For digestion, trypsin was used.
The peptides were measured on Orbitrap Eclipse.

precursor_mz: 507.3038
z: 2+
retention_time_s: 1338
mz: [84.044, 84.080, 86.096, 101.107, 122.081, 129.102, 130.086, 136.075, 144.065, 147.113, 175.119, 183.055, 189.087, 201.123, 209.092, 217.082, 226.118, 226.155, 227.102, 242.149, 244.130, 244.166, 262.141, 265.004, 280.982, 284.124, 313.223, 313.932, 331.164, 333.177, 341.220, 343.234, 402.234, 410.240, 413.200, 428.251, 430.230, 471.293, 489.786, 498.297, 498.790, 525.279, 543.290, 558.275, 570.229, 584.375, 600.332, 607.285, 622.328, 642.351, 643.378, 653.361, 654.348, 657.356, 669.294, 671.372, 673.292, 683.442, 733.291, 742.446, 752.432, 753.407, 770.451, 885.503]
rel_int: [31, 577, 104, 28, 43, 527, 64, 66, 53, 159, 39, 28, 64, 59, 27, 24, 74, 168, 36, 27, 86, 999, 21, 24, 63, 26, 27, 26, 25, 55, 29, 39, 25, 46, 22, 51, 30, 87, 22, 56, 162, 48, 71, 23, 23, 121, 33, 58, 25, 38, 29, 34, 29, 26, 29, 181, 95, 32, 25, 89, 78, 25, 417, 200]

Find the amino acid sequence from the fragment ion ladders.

Taking the precursor at m/z 507.3038 with its charge of 2+, we get a neutral mass of 1012.593 Da.

Reading the y ions from the C-terminus, with water plus a proton (19.018) as the start:
y1 147.113: +128.095 = K
y2 244.166: +97.053 = P
y3 343.234: +99.068 = V
y 471.293: +128.059 = a gap that fits Q, or A + G (order open)
y 584.375: +113.082 = L/I
y 683.442: +99.067 = V
y 885.503: +202.061 = a gap that fits A + M, or D + S (order open)
Mass difference, last y ion to MH+: 128.10 = K

b ions, from the N-terminus, starting at a proton (1.007):
b2 244.130: +243.123 = a gap that fits D + K, or R + S (order open)
b3 331.164: +87.034 = S
b4 430.230: +99.066 = V
b6 600.332: +170.102 = a gap that fits A + V, or G + L/I (order open)
b7 671.372: +71.040 = A
From the final b ion to the full peptide (MH+, water subtracted): 324.22 = a stretch of undetermined residues

Joining the ladders at b 244.130 and y 885.503: 115.03 = D
Joining the ladders at b 600.332 and y 471.293: 57.02 = G

Match = KDSVIGAVPK, mass (calc.) = 1012.592 Da. The masses do not tell L from I, so that choice is not read from the ladders.

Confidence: 0.99
Assigned peaks:
84.080,immonium K-NH3
86.096,immonium L/I
101.107,a1
129.102,y1-H2O
130.086,y1-NH3
147.113,y1
226.118,b2-H2O
226.155,y2-H2O
227.102,b2-NH3
242.149,internal IGA
244.130,b2
244.166,y2
331.164,b3
341.220,internal VIGA
343.234,y3
402.234,a4
413.200,b4-NH3
430.230,b4
471.293,y5
498.297,p-H2O++
498.790,p-NH3++
584.375,y6
600.332,b6
643.378,a7
653.361,b7-H2O
654.348,b7-NH3
671.372,b7
683.442,y7
752.432,b8-H2O
753.407,b8-NH3
885.503,y9